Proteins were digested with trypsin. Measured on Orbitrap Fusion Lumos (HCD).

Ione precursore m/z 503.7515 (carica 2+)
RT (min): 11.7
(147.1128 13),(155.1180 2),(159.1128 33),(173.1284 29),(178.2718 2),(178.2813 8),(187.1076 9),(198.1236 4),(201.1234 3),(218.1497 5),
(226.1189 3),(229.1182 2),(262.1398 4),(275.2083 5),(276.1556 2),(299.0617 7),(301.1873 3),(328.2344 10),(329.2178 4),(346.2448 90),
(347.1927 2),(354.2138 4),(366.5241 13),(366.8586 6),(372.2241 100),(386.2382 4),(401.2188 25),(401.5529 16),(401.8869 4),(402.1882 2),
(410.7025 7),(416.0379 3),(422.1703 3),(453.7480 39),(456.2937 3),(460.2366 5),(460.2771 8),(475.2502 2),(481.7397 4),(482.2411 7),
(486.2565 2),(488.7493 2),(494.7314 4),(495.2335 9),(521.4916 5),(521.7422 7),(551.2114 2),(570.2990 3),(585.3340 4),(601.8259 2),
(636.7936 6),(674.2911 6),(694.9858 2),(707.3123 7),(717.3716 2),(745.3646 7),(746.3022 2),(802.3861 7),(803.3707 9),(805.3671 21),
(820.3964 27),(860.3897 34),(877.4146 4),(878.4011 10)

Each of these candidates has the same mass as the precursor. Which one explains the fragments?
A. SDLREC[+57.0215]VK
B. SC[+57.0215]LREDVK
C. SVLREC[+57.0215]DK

Answer: C
In terms of matched b and y ions, the counts are 3 for A, 3 for B and 13 for C.

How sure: 99%
Labelled peaks: y1 147.1128, y2 262.1398, y3 422.1703, y4 551.2114, y5 707.3123, y6 820.3964, y6^2 410.7025, y7^2 460.2366, b2 187.1076, b4 456.2937, b5 585.3340, b6 745.3646, b7 860.3897, y6-H2O 802.3861, y6-NH3 803.3707, y6-NH3^2 402.1882, a2 159.1128, a6 717.3716